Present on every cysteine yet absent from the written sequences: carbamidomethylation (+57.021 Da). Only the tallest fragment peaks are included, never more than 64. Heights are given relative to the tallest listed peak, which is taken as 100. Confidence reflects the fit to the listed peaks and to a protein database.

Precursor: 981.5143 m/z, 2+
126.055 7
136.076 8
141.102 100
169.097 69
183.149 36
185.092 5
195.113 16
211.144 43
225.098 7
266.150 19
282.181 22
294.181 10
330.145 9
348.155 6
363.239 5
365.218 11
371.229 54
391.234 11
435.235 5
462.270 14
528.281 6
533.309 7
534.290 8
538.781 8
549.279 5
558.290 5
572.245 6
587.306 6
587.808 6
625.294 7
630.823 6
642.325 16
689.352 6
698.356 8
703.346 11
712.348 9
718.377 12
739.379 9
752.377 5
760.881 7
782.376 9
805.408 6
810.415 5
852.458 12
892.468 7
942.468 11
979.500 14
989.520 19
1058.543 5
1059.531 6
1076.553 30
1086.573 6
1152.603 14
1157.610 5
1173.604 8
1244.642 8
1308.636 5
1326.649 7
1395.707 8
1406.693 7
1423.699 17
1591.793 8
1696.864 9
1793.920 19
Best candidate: APPPVAYNPIHSPSYPLAA (prob. 99%)
Molecular formula: C93H136N22O25
Share of listed intensity explained: 69%
Bond coverage: 11 of 18
Observed mass: 1961.014 Da
Fragment ions: y4 = 371.229, y5 = 534.290, y7 = 718.377, y8 = 805.408, y9 = 942.468, y10++ = 528.281, y11 = 1152.603, y16 = 1696.864, y17 = 1793.920, b2 = 169.097, b3 = 266.150, b5 = 462.270, b6 = 533.309, b8 = 810.415, b11 = 1157.610, b12 = 1244.642, b15 = 1591.793, b17-H2O++ = 892.468, a2 = 141.102, internal PI-CO = 183.149, internal SP = 185.092, internal PP = 195.113, internal PI = 211.144, internal HS = 225.098, internal PLA = 282.181, internal PPV = 294.181, internal PSY-H2O = 330.145, internal PSY = 348.155, internal PPVA = 365.218, internal PPPV = 391.234, internal PIHS = 435.235, internal PSYPL = 558.290, internal PPVAYN = 642.325, Imm-Y = 136.076

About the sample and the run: The specimen is from Homo sapiens. Experimental condition: clinical group: histologically normal; time: adult; material: gallbladder; extract: basic reversed-phase peptide fractionation; method: basic reversed-phase fractionation, LTQ Orbitrap Elite; fraction: 15. The fragmentation method was HCD.